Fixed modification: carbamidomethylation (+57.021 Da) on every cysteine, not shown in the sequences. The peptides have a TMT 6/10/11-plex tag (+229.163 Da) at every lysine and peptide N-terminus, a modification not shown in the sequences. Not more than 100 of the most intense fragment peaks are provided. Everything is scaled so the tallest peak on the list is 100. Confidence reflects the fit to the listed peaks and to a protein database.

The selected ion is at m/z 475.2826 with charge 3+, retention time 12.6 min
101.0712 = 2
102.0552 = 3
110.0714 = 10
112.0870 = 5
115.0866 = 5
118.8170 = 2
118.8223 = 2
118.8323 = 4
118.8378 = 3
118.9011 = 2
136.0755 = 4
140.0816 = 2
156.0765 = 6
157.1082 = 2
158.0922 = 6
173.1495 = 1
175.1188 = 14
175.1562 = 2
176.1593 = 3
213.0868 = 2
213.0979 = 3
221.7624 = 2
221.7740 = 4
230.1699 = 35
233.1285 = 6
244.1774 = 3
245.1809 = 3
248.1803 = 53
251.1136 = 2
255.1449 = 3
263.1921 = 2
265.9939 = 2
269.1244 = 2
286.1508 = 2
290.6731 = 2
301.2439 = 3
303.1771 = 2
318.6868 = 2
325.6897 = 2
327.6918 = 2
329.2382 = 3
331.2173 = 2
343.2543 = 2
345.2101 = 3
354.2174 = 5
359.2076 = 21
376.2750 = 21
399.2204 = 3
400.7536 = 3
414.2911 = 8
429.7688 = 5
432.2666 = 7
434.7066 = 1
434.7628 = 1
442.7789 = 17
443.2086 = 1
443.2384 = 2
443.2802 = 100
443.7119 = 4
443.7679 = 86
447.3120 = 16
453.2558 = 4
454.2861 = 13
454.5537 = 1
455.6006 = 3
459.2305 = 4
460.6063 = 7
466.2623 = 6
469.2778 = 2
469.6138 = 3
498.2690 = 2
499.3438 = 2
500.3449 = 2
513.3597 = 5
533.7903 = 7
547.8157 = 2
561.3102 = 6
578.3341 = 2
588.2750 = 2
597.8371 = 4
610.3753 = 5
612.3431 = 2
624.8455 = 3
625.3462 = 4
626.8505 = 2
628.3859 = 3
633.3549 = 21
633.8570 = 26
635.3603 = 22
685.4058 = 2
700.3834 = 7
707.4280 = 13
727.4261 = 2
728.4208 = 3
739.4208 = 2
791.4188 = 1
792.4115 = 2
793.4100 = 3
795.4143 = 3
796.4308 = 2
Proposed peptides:
1. TTERPYAK: near certain, 99%
Modifications: only the fixed ones | Theoretical neutral mass: 1422.8237 Da | Precursor error: +1.6 ppm | Intensity explained: 21% | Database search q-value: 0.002 | Neutral mass: 1422.826 Da | Termini: one end was not made by the enzyme
Fragment matches:
E immonium	102.0552
R-NH3 immonium	112.0870
Y immonium	136.0755
tag ion	230.1699
b1	331.2173
y4++	354.2174
b4++	359.2076
y1	376.2750
b5-NH3++	399.2204
b2	432.2666
y2	447.3120
p-H2O+++	469.2778
b3	561.3102
y3	610.3753
b4-NH3	700.3834
y4	707.4280

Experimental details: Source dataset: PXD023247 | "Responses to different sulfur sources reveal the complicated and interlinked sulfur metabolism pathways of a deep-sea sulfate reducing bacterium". The sample under study is from Oceanidesulfovibrio marinus. Conditions of this sample: run type: fraction series; strain: CS1; material: cells. The digest was prepared with trypsin. The spectra come from Q Exactive Plus, and fragmentation was by HCD.